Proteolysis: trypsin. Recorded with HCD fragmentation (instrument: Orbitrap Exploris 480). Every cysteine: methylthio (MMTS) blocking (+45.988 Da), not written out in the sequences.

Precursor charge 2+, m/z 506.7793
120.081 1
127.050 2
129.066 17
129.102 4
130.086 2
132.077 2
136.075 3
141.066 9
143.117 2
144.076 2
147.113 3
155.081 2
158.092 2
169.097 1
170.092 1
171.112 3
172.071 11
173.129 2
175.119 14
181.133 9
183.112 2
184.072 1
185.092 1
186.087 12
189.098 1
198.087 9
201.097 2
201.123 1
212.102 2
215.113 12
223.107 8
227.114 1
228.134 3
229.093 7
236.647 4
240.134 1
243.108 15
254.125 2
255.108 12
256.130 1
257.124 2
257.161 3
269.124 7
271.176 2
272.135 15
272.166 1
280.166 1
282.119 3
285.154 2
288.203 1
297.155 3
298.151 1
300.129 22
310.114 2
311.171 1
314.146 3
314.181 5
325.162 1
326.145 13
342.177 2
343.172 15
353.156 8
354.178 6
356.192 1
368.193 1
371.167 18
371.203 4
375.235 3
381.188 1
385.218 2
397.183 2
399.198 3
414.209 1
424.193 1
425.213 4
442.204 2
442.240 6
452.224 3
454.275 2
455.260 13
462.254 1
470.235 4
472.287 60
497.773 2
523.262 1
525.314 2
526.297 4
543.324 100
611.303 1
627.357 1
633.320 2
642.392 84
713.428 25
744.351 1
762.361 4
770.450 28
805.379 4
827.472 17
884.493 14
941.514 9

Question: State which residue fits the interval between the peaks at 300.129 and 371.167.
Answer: The gap amounts to 71.038; the matching residue is alanine (A) at residue mass 71.037.

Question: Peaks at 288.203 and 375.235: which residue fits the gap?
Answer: For a gap of 87.032, the match is serine (S), with residue mass 87.032.

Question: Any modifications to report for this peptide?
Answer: No modification to report.

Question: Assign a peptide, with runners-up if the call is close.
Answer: AGGGGAVAPSIR
Confidence: 99%

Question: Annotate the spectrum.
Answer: 129.066 = b2, 143.117 = internal AV-CO, 158.092 = a3, 169.097 = internal AP, 171.112 = internal AV, 172.071 = internal GGG, 173.129 = internal SI-CO, 175.119 = y1, 183.112 = internal SI-H2O, 185.092 = internal PS, 186.087 = b3, 201.123 = internal SI, 215.113 = a4, 228.134 = internal GAV, 229.093 = internal GGGG, 243.108 = b4, 256.130 = internal APS, 271.176 = y2-NH3, 272.135 = a5, 282.119 = b5-H2O, 285.154 = internal GGAV, 288.203 = y2, 300.129 = b5, 343.172 = a6, 353.156 = b6-H2O, 371.167 = b6, 375.235 = y3, 442.240 = a7, 452.224 = b7-H2O, 454.275 = y4-H2O, 455.260 = y4-NH3, 462.254 = y11-H2O++, 470.235 = b7, 472.287 = y4, 497.773 = parent-H2O++, 523.262 = b8-H2O, 525.314 = y5-H2O, 526.297 = y5-NH3, 543.324 = y5, 642.392 = y6, 713.428 = y7, 770.450 = y8, 827.472 = y9, 884.493 = y10, 941.514 = y11